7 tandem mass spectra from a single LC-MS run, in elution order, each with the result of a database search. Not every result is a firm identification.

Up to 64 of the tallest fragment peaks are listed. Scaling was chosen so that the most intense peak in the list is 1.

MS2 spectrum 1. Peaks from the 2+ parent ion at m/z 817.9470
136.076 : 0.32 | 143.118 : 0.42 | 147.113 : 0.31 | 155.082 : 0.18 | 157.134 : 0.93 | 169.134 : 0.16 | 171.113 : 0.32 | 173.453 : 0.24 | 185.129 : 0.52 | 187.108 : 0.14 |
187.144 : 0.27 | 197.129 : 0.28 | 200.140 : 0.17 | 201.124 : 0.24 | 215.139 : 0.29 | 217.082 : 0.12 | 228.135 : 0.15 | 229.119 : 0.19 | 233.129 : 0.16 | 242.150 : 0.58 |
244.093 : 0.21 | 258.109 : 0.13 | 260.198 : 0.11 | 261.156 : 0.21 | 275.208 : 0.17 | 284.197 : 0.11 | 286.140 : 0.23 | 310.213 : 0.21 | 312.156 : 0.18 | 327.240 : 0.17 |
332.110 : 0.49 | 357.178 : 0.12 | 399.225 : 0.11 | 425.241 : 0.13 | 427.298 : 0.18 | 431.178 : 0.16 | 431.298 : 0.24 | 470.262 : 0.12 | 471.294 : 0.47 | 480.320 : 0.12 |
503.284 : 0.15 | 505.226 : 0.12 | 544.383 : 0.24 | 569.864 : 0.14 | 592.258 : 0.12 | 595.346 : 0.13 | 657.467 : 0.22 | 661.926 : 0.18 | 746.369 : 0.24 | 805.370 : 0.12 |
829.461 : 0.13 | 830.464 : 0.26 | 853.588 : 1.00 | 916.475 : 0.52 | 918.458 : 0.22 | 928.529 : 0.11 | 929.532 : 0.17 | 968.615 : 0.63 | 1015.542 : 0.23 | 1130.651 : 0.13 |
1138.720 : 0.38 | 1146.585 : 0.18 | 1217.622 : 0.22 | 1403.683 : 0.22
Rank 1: no peptide assigned

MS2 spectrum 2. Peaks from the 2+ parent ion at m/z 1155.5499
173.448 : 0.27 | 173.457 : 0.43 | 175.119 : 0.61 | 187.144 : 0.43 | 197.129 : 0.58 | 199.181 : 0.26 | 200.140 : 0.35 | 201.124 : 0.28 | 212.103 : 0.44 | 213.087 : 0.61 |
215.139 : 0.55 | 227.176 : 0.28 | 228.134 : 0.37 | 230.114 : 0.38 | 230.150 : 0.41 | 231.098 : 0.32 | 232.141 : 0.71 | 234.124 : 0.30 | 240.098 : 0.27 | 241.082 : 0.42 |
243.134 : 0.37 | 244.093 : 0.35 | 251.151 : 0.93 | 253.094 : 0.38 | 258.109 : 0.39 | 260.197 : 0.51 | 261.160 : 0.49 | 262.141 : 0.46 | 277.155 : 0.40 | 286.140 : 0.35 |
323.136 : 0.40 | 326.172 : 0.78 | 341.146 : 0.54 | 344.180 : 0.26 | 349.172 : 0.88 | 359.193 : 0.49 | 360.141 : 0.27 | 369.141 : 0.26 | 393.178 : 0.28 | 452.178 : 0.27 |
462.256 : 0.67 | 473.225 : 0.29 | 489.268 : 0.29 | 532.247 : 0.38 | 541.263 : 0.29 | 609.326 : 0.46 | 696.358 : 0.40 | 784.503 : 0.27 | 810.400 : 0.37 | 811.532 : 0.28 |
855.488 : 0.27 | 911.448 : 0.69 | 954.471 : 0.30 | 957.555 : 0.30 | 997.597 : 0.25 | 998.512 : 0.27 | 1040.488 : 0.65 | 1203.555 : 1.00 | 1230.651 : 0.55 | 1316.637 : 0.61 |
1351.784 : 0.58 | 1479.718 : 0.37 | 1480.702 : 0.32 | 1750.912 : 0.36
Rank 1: LTEEQTQYIYETNSFISDK at M+1 (prob. 98%)
Assigned peaks:
m/z 1203.56: y_10
m/z 349.17: y_3
m/z 326.17: b_3-H2O
m/z 911.45: y_8
m/z 462.26: y_4
m/z 1040.49: y_9
m/z 1316.64: y_11
m/z 197.13: b_2-H2O
m/z 215.14: b_2
m/z 262.14: y_2
m/z 609.33: y_5
m/z 187.14: a_2
m/z 696.36: y_6
m/z 810.40: y_7
m/z 473.23: b_4
m/z 393.18: int. TQY
m/z 360.14: int. TEE
m/z 344.18: b_3

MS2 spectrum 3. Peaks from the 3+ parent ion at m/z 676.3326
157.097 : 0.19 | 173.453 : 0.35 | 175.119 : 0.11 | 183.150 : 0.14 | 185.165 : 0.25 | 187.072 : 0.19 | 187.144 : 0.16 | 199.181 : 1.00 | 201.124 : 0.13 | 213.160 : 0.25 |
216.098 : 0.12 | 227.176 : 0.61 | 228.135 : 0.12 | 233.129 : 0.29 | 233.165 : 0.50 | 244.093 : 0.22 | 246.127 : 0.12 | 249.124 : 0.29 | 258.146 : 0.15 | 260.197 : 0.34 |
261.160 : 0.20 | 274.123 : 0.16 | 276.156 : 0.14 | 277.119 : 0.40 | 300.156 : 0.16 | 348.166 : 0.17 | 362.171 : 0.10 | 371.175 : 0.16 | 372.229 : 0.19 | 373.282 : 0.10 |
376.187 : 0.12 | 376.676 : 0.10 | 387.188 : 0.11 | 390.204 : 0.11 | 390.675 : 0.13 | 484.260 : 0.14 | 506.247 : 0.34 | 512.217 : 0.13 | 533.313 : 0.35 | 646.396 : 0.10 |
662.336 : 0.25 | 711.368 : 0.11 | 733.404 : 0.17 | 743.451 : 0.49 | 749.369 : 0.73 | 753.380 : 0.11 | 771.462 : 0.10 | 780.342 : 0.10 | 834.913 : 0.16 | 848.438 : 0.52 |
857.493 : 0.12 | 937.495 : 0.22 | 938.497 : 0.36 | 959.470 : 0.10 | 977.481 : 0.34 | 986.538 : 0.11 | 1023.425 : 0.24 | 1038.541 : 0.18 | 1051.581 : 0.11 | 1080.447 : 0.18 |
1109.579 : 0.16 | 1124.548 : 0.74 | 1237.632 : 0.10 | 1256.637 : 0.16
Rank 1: (cam)-VGPYTMMFGENPIC(cam)IIK (prob. 35%) or VGPYTMM(cam)FGENPIC(cam)IIK (prob. 5%) or VGPYTM(cam)MFGENPIC(cam)IIK (prob. 5%)
Assigned peaks (first sequence):
m/z 743.45: y_6
m/z 533.31: y_4
m/z 260.20: y_2
m/z 372.23: y_6^2
m/z 157.10: b_1
m/z 187.14: y_3^2
m/z 857.49: y_7
m/z 986.54: y_8
m/z 646.40: y_5
m/z 373.28: y_3

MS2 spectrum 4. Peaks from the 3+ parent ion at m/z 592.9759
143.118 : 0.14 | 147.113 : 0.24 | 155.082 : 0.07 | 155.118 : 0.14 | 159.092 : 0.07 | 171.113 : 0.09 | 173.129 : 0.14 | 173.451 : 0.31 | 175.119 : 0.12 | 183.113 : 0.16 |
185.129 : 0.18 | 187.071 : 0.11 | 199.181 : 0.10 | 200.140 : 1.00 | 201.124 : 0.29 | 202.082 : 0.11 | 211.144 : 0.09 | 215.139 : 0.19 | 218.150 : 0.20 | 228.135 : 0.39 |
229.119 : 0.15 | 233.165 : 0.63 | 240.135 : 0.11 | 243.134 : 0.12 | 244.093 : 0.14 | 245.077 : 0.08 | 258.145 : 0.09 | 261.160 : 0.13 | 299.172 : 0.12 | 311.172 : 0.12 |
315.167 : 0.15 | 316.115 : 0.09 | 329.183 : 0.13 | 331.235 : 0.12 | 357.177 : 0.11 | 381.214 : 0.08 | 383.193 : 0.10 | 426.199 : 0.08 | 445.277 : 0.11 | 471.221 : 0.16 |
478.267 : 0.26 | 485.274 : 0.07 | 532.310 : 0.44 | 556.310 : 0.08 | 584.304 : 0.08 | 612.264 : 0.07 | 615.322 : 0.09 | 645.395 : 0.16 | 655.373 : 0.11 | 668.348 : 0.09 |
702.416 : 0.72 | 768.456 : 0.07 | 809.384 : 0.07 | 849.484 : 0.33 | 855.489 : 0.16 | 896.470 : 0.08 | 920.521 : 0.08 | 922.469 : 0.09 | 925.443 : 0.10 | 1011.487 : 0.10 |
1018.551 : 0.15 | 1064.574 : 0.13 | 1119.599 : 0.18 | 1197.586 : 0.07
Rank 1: NIAN(deam)GIEGSAFGISNLAK (prob. 95%)
Assigned peaks:
m/z 200.14: a_2
m/z 702.42: y_7
m/z 532.31: y_5
m/z 228.14: b_2
m/z 849.48: y_8
m/z 201.12: y_2-NH3
m/z 147.11: y_1
m/z 218.15: y_2
m/z 215.14: int. IE-CO
m/z 185.13: int. IA
m/z 645.40: y_6
m/z 471.22: b_5
m/z 315.17: int. ISN
m/z 244.09: int. AN(deam)G
m/z 143.12: int. GI-CO
m/z 1064.57: y_11
m/z 299.17: b_3
m/z 331.24: y_3
m/z 243.13: int. IE
m/z 445.28: y_4
m/z 357.18: int. IAN(deam)G
m/z 187.07: int. AN(deam)
m/z 202.08: int. SN
m/z 258.15: y_5-NH3^2
m/z 171.11: int. GI
m/z 584.30: b_6
m/z 556.31: a_6
m/z 920.52: y_9

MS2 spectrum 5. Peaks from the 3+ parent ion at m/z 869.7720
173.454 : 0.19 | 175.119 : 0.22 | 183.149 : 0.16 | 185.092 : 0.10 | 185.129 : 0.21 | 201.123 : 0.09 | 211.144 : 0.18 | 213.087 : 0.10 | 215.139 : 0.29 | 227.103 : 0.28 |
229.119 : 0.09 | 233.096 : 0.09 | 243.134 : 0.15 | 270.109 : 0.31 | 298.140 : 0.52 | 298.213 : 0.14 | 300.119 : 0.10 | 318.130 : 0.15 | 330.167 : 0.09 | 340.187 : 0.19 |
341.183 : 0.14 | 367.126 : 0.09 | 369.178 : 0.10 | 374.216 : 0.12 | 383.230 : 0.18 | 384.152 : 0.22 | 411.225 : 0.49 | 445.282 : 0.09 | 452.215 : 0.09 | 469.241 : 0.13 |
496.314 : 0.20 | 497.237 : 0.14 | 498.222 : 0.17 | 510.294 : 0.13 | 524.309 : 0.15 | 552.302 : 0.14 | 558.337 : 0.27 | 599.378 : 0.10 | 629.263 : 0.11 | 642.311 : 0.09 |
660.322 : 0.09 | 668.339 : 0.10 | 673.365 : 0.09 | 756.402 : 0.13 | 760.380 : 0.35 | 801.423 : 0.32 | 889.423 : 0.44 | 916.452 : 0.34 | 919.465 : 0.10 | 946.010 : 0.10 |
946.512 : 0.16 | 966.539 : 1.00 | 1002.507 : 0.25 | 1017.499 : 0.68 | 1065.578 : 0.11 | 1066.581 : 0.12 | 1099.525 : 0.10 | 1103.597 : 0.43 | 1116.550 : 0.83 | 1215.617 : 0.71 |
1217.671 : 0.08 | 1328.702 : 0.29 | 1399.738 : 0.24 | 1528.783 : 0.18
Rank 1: IAIFIDDMIDTAGTITN(deam)GADAIAQR (prob. 90%)
Assigned peaks:
m/z 1017.50: y_10
m/z 916.45: y_9
m/z 801.42: y_8
m/z 558.34: y_5
m/z 175.12: y_1
m/z 185.13: b_2
m/z 298.21: b_3
m/z 374.22: y_3
m/z 919.47: b_8
m/z 673.37: y_6
m/z 445.28: b_4

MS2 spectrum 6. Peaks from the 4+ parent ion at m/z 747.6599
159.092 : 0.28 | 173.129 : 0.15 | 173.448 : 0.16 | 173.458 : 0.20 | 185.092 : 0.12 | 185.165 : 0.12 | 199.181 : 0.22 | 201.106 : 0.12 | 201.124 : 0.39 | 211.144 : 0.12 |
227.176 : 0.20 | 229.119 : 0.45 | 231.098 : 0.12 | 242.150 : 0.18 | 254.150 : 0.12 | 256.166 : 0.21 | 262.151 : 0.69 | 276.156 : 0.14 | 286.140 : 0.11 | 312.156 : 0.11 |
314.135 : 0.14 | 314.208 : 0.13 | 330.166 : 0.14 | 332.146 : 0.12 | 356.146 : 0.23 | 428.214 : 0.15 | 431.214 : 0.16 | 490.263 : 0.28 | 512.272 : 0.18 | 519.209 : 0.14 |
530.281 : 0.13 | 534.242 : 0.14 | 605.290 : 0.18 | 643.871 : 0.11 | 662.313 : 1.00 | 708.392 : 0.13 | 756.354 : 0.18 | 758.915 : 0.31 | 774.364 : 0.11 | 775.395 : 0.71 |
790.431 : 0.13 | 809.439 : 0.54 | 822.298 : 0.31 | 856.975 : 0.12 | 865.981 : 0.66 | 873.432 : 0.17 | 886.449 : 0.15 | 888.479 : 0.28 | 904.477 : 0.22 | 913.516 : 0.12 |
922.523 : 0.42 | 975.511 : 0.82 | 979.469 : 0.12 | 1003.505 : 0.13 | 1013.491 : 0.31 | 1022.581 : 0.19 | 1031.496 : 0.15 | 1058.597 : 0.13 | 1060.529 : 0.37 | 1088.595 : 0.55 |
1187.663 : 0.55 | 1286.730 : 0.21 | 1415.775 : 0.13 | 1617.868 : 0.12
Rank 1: AAIQN(deam)STSVASLLLTTEVVIANKKEEEK (prob. 85%) or AAIQ(deam)NSTSVASLLLTTEVVIANKKEEEK (prob. 5%)
Assigned peaks (first sequence):
m/z 975.51: y_8
m/z 865.98: y_15^2
m/z 1187.66: y_10
m/z 1088.60: y_9
m/z 809.44: y_14^2
m/z 229.12: int. EV
m/z 922.52: y_16^2
m/z 201.12: int. SL
m/z 758.92: y_13^2
m/z 1013.49: b_11-H2O
m/z 199.18: int. LL-CO
m/z 904.48: y_7
m/z 256.17: b_3
m/z 1286.73: y_11
m/z 227.18: int. LL
m/z 1022.58: y_18^2
m/z 756.35: b_8-H2O
m/z 242.15: int. IQ
m/z 873.43: b_9
m/z 431.21: int. TTEV
m/z 428.21: int. AIQN(deam)
m/z 173.13: int. SL-CO
m/z 1031.50: b_11
m/z 330.17: int. TEV
m/z 534.24: y_4
m/z 276.16: y_2
m/z 314.14: int. TTE-H2O
m/z 314.21: int. SLL
m/z 1415.78: y_12
m/z 708.39: y_12^2
m/z 1003.51: a_11
m/z 790.43: y_6
m/z 332.15: int. TTE
m/z 856.98: y_15-H2O^2
m/z 231.10: int. TE
m/z 1617.87: y_14
m/z 913.52: y_16-H2O^2
m/z 312.16: int. TEV-H2O
m/z 643.87: y_11^2
m/z 774.36: b_8

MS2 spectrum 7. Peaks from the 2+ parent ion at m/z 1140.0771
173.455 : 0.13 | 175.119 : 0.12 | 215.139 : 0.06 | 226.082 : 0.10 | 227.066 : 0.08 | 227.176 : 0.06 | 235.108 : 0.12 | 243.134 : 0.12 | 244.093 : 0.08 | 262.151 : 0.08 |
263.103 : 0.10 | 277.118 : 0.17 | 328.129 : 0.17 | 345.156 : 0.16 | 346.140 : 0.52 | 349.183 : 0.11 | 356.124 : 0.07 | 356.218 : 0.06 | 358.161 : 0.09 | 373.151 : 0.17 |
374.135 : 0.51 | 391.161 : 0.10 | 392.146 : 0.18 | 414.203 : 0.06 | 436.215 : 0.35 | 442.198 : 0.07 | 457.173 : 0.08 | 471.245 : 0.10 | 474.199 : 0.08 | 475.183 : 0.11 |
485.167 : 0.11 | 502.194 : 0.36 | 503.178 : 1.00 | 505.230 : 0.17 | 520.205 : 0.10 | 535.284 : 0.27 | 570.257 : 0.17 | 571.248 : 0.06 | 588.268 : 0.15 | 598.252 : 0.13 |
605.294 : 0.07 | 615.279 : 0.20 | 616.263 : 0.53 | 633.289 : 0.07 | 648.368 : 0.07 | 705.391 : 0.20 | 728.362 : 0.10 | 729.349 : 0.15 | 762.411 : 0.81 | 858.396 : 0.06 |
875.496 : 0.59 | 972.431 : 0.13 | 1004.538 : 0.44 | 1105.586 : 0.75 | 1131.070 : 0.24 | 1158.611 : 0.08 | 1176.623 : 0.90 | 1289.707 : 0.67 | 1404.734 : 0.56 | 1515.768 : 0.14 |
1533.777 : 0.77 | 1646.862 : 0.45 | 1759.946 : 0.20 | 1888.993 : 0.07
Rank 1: QN(deam)FELLEDLATEIGGIVSSSR (prob. 99%)
Assigned peaks:
m/z 503.18: b_4-NH3
m/z 1176.62: y_12
m/z 762.41: y_8
m/z 1533.78: y_15
m/z 1105.59: y_11
m/z 1289.71: y_13
m/z 875.50: y_9
m/z 1404.73: y_14
m/z 616.26: b_5-NH3
m/z 374.14: b_3-NH3
m/z 1646.86: y_16
m/z 1004.54: y_10
m/z 502.19: b_4-H2O
m/z 436.22: y_4
m/z 535.28: y_5
m/z 1131.07: precursor-H2O^2
m/z 1759.95: y_17
m/z 705.39: y_7
m/z 615.28: b_5-H2O
m/z 392.15: int. N(deam)FE
m/z 373.15: b_3-H2O
m/z 505.23: int. N(deam)FEL
m/z 277.12: int. FE
m/z 729.35: b_6-NH3
m/z 1515.77: y_15-H2O
m/z 972.43: b_8-H2O
m/z 235.11: int. N(deam)F-CO
m/z 175.12: y_1
m/z 243.13: int. EL
m/z 349.18: y_3
m/z 520.21: b_4
m/z 263.10: int. N(deam)F
m/z 226.08: b_2-H2O
m/z 391.16: b_3
m/z 471.25: int. LLED
m/z 728.36: b_6-H2O
m/z 358.16: int. LED
m/z 227.07: b_2-NH3
m/z 244.09: b_2
m/z 262.15: y_2
m/z 1158.61: y_12-H2O
m/z 648.37: y_6
m/z 605.29: a_5
m/z 633.29: b_5
m/z 1888.99: y_18
m/z 227.18: int. LL
m/z 215.14: int. EL-CO
m/z 858.40: b_7-NH3
m/z 356.22: int. ELL

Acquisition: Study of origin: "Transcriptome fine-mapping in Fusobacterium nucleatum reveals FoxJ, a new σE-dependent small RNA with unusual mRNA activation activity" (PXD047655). The sample analysed here came from Fusobacterium nucleatum subsp. nucleatum ATCC 23726. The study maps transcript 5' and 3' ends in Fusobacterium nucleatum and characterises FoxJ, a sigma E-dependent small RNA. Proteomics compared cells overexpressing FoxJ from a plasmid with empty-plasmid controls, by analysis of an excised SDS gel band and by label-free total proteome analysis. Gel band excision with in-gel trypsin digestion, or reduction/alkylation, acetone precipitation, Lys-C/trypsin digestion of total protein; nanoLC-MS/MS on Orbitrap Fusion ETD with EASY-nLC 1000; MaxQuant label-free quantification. Recorded for this sample: strain: ATCC 23726; material: cells; genome: NZ_CP028109.1. Proteolysis was carried out with trypsin. The instrument was Orbitrap Fusion, and the fragmentation method was HCD.